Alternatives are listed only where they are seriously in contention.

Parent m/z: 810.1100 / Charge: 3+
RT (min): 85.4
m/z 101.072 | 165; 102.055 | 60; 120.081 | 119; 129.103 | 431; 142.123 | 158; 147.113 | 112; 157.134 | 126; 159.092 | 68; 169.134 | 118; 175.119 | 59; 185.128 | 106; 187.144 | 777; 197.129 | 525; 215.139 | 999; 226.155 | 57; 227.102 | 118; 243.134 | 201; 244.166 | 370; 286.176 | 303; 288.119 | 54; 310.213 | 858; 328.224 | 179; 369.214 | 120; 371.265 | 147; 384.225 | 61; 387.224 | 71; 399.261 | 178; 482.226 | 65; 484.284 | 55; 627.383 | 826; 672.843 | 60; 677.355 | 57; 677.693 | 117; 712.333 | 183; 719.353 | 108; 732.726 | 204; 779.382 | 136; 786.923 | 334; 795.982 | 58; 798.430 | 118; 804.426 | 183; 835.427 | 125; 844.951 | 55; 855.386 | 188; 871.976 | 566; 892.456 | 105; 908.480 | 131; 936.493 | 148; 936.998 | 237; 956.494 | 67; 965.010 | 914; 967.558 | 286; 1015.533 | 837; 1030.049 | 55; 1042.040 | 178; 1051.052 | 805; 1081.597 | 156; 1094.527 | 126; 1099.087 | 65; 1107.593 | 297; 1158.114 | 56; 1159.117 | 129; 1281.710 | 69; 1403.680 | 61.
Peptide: ITLATGEGLYQSINPKDPSAKPK - 99%
Modifications: none
Chemical formula: C108H178N28O35
Calculated mass: 2427.3009 Da
Precursor error: +3.0 ppm
Explained intensity: 79%
Cleavages seen: 14 of 22
Ion assignments:
imm Q 101.072
imm E 102.055
y1-H2O 129.103
y1 147.113
internal LA-CO 157.134
internal LA 185.128
a2 187.144
b2-H2O 197.129
b2 215.139
y2-H2O 226.155
y2 244.166
internal TLA 286.176
internal TGE 288.119
b3-H2O 310.213
b3 328.224
a4 371.265
internal PSAK 384.225
internal TLAT 387.224
b4 399.261
y9^2 484.284
y6 627.383
y14^2 786.923
p-NH3^3 804.426
y16^2 871.976
y17^2 936.493
y17^2 13C 936.998
y18-NH3^2 956.494
y18^2 965.010
y9 967.558
y19^2 1015.533
y20-H2O^2 1042.040
y20^2 1051.052
y10 1081.597
y21-NH3^2 1099.087
y21^2 1107.593
y22^2 1158.114
y12 1281.710

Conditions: The biological source of the sample is Homo sapiens. The sample: strain: K562; material: cytoplasmic fraction; extract: total protein; method: nanoLC-MS/MS Q Exactive Plus, data-dependent. Cleavage enzyme: trypsin. Fragmentation used: HCD.